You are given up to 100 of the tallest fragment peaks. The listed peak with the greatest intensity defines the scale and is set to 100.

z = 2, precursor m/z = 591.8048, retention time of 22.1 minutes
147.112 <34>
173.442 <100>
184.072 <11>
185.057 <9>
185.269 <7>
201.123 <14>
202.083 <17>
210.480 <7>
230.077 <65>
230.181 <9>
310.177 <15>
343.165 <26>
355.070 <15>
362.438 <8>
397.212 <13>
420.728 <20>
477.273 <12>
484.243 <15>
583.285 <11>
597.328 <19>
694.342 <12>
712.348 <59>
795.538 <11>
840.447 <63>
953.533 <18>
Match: NDIKDLSSYK
How sure: very high, 99%
Other contenders: -
Mods: none; Monoisotopic mass: 1181.5928 Da; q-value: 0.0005; Protein match: Alpha-subunit of electron transfer flavoprotein (etfA1, Q188I8); Species: Clostridioides difficile; Neutral mass: 1181.595 Da
Identified fragments:
230.077 → b2
840.447 → y7
712.348 → y6
147.112 → y1
343.165 → b3
420.728 → y7++
597.328 → y5
953.533 → y8
202.083 → a2
310.177 → y2
484.243 → y4
201.123 → internal LS
397.212 → y3
477.273 → y8++
694.342 → y6-H2O
583.285 → parent-NH3++

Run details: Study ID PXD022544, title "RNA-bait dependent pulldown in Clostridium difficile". Origin (species): Clostridioides difficile 630. Sample details: strain: 630; material: cell lysate; extract: RNA-bait pull-down eluate (streptavidin beads). For digestion, trypsin was used. MS2 spectra: HCD, acquired on Orbitrap Fusion.